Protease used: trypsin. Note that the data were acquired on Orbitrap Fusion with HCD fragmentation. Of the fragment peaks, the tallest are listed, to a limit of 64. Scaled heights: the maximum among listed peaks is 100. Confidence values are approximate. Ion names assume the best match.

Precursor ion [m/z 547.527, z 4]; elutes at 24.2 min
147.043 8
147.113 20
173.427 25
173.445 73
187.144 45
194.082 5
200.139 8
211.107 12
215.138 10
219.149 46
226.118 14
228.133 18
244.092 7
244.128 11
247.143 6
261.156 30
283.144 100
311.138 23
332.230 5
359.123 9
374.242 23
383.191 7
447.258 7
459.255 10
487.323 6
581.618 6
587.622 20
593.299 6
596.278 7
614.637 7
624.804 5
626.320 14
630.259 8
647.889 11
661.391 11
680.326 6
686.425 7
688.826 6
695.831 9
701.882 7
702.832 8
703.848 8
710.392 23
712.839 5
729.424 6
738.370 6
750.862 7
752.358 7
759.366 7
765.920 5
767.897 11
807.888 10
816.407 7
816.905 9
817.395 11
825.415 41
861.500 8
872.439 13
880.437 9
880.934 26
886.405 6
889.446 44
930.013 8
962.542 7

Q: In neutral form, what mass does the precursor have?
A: Neutral mass = 4 × (m/z − 1.00728) = 2186.079 Da.

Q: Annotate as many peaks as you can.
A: y1 +K = 147.113 | y2 +N = 261.156 | y3 +L = 374.242 | y4 +I = 487.323 | y6 +NQ = 729.424 | y11 2+ = 710.392 | y12 2+ +D = 767.897 | y13 2+ +D = 825.415 | y14 2+ +Q = 889.446 | y14 3+ = 593.299 | y15 3+ +V = 626.320 | b2 +YF = 311.138 | y2-NH3 = 244.128 | y11-NH3 2+ = 701.882 | y13-H2O 2+ = 816.407 | y13-NH3 2+ = 816.905 | y14-H2O 2+ = 880.437 | y14-NH3 2+ = 880.934 | a2 = 283.144 | internal VQ-CO = 200.139 | internal FV-CO = 219.149 | internal VQ = 228.133 | internal QD = 244.092 | internal FV = 247.143

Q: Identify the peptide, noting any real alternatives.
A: YFVQDDQRDKYNQILNK (near certain)

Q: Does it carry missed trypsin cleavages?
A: The chain stayed uncut after R8 and K10, which makes 2.

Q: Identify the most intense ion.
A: Ion: a2. m/z: 283.144. Corresponds to the first 2 residues (YF), charge 1+, minus CO.

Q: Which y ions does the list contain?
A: y1, y2, y3, y4, y6, y11, y12, y13, y14 and y15.